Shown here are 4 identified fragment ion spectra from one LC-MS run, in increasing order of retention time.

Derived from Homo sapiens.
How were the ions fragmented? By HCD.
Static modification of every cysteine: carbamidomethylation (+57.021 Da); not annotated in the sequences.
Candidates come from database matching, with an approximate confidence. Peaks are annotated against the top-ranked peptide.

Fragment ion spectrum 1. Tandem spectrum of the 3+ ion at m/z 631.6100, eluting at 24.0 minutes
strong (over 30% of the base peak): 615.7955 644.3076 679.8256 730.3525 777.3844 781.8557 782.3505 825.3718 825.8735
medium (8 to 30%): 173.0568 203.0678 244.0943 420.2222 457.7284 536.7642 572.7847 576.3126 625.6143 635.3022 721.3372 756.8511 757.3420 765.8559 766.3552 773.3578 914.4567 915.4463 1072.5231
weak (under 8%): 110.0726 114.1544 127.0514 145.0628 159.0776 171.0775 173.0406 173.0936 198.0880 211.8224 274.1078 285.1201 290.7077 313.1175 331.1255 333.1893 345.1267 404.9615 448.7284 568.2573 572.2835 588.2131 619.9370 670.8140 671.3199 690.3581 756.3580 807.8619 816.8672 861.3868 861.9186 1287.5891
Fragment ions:
- 333.1893: y3 +TGR
- 420.2222: y4 +S
- 576.3126: y6 +GV
- 690.3581: y7 +N
- 777.3844: y8 +S
- 914.4567: y9 +H
- 457.7284: y9++
- 1072.5231: y11 +GT
- 536.7642: y11++
- 572.2835: y12++ +A
- 615.7955: y13++ +S
- 644.3076: y14++ +G
- 679.8256: y15++ +A
- 730.3525: y16++ +T
- 274.1078: b3 +DAS
- 448.7284: y9-H2O++
- 635.3022: y14-H2O++
- 670.8140: y15-H2O++
- 671.3199: y15-NH3++
- 721.3372: y16-H2O++
- 588.2131: b6-H2O
- 159.0776: a2
- 625.6143: precursor-H2O+++
- 127.0514: internal GS-H2O
- 145.0628: internal GS
- 173.0936: internal TA
- 110.0726: immonium H
Likeliest peptide: DASCTAGSAGTHSNGVSTGR 99%
Residues whose order the peaks leave open: D1-S3, G10-T11, G15-V16, T18-R20

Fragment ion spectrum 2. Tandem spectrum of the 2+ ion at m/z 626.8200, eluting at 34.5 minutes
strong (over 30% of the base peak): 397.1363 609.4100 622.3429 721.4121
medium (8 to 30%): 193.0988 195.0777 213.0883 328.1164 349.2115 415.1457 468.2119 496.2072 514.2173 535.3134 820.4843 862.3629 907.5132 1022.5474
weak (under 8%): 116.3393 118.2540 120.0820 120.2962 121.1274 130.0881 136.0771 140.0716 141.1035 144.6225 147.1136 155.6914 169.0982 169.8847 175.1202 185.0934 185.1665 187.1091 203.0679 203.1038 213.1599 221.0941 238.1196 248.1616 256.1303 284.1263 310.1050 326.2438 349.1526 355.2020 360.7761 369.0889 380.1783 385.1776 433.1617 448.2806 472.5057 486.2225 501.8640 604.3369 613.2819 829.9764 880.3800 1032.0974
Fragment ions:
- 147.1136: y1 +K
- 248.1616: y2 +T
- 349.2115: y3 +T
- 448.2806: y4 +V
- 535.3134: y5 +S
- 622.3429: y6 +S
- 721.4121: y7 +V
- 820.4843: y8 +V
- 907.5132: y9 +S
- 1022.5474: y10 +D
- 433.1617: b4
- 130.0881: y1-NH3
- 604.3369: y6-H2O
- 213.0883: b2-H2O
- 328.1164: b3-H2O
- 415.1457: b4-H2O
- 514.2173: b5-H2O
- 613.2819: b6-H2O
- 203.1038: a2
- 169.0982: internal SV-H2O
- 187.1091: internal SV
- 203.0679: internal DS
Likeliest peptide: ETDSVVSSVTTK 99%
Residues whose order the peaks leave open: E1-T2

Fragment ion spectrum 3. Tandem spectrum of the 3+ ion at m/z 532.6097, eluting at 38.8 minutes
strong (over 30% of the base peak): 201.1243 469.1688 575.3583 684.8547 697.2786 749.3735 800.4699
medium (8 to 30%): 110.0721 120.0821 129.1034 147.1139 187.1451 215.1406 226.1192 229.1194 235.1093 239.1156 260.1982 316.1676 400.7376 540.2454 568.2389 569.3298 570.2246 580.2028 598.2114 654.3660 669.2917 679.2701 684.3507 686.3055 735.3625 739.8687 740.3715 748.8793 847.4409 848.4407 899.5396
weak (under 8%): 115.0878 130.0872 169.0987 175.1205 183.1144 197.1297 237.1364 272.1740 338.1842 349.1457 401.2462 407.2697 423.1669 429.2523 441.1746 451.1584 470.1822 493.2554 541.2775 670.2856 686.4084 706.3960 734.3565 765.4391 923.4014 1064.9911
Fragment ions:
- 147.1139: y1 +K
- 260.1982: y2 +L
- 407.2697: y3 +F
- 575.3583: y5 +PA
- 800.4699: y7 +PQ
- 400.7376: y7++
- 899.5396: y8 +V
- 569.3298: y10++ +TH
- 684.3507: y12++ +DD
- 748.8793: y13++ +E
- 229.1194: b2 +VE
- 697.2786: b6
- 349.1457: b6++
- 129.1034: y1-H2O
- 130.0872: y1-NH3
- 739.8687: y13-H2O++
- 740.3715: y13-NH3++
- 679.2701: b6-H2O
- 201.1243: a2
- 669.2917: a6
- 169.0987: internal PA
- 197.1297: internal VP
- 226.1192: internal PQ
- 237.1364: internal HV
- 239.1156: internal TH
- 316.1676: internal PAF
- 338.1842: internal THV
- 429.2523: internal PAFL
- 469.1688: internal DDTH
- 541.2775: internal PQPAF
- 654.3660: internal PQPAFL
- 110.0721: immonium H
- 120.0821: immonium F
- 684.8547: y12++ isotope
Likeliest peptide: VEDDTHVPQPAFLK 99%
Residues whose order the peaks leave open: T5-H6, P8-Q9, P10-A11

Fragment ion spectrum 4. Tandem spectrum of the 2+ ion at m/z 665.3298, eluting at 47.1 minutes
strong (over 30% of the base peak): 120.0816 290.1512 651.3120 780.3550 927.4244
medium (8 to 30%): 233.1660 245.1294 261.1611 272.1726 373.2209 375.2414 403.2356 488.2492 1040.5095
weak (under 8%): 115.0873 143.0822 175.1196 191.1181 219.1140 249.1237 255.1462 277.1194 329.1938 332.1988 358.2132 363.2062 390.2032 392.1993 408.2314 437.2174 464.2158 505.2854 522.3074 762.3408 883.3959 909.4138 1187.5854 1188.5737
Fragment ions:
- 175.1196: y1 +R
- 272.1726: y2 +P
- 373.2209: y3 +T
- 488.2492: y4 +D
- 651.3120: y5 +Y
- 780.3550: y6 +E
- 927.4244: y7 +F
- 464.2158: y7++
- 1040.5095: y8 +L
- 1187.5854: y9 +F
- 143.0822: b2 +AA
- 290.1512: b3 +F
- 403.2356: b4 +L
- 255.1462: y2-NH3
- 762.3408: y6-H2O
- 909.4138: y7-H2O
- 115.0873: a2
- 375.2414: a4
- 191.1181: internal AF-CO
- 219.1140: internal AF
- 233.1660: internal FL-CO
- 249.1237: internal FE-CO
- 261.1611: internal FL
- 277.1194: internal FE
- 332.1988: internal AFL
- 390.2032: internal LFE
- 408.2314: internal FLF
- 120.0816: immonium F
Likeliest peptide: AAFLFEYDTPR 99%
Residues whose order the peaks leave open: none